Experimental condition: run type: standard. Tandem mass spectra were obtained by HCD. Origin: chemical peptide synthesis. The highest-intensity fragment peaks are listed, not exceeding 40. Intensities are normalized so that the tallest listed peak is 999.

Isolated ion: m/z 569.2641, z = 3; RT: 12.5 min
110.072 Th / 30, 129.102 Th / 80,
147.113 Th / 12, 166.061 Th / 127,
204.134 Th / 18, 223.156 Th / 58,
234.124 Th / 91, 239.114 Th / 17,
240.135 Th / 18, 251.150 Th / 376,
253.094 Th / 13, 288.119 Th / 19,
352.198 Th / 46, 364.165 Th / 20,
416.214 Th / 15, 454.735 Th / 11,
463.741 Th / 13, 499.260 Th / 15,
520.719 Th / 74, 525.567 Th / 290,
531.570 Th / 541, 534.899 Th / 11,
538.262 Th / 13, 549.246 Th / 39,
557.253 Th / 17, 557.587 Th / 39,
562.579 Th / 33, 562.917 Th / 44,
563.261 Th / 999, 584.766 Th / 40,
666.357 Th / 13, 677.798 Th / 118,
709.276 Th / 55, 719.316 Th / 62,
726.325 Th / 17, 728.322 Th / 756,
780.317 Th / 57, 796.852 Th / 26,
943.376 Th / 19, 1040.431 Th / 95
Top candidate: IHTGEKPYAC(+57.02)GQC(+57.02)GK (0.99)
Formula: C71H112N22O23S2
Calculated monoisotopic mass: 1704.7712 Da
Precursor mass error: -0.4 ppm
Share of listed intensity explained: 84%
Cleavages seen: 12 of 14
Order taken from the database: G4-E5, G11-Q12
Assignments:
- 147.11: y1
- 204.13: y2
- 364.17: y3
- 549.25: y5
- 709.28: y6
- 780.32: y7
- 943.38: y8
- 1040.43: y9
- 520.72: y9^2+
- 584.77: y10^2+
- 677.80: y12^2+
- 728.32: y13^2+
- 796.85: y14^2+
- 531.57: y14^3+
- 251.15: b2
- 352.20: b3
- 538.26: b5
- 666.36: b6
- 463.74: b8^2+
- 499.26: b9^2+
- 129.10: y1-H2O
- 719.32: y13-H2O^2+
- 454.74: b8-H2O^2+
- 223.16: a2
- 563.26: p-H2O^3+
- 239.11: internal HT
- 288.12: internal TGE
- 416.21: internal TGEK
- 110.07: Imm-H